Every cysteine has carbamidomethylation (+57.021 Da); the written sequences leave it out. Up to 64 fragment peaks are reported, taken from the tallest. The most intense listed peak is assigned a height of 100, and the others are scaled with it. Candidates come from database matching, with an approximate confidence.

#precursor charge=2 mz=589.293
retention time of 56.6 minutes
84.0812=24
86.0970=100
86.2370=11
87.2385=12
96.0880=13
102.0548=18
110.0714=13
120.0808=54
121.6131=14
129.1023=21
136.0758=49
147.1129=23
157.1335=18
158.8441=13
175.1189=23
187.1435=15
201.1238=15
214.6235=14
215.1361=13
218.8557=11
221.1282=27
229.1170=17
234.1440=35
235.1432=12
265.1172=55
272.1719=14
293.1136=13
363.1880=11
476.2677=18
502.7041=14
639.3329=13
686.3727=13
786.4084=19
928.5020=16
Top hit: EYVFYLESK - 0.99
Chemical formula: C57H80N10O17 | Monoisotopic mass: 1176.5703 Da | Share of listed intensity explained: 60% | Bond coverage: 7 of 8 | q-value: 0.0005 | Protein match: Cytoskeleton assembly control protein Sla2 (ASPBRDRAFT_61705, A0A1L9V320) | Protein positions: 110-118 | Organism: Aspergillus brasiliensis | Stretches of unproven order: E1-Y2
Interpreted peaks:
  84.0812 K-NH3 immonium
  86.0970 L/I immonium
  102.0548 a1
  120.0808 F immonium
  129.1023 y1-H2O
  136.0758 Y immonium
  147.1129 y1
  234.1440 y2
  265.1172 a2
  293.1136 b2
  363.1880 y3
  476.2677 y4
  639.3329 y5
  786.4084 y6

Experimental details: The sample was obtained from Aspergillus brasiliensis CBS 101740. Recorded for this sample: strain: CBS 101740; material: conidia; treatment: pulsed light; dose: 1.24 J/cm2. The peptides result from digestion with trypsin. The mass spectrometer used for acquisition was Q Exactive HF.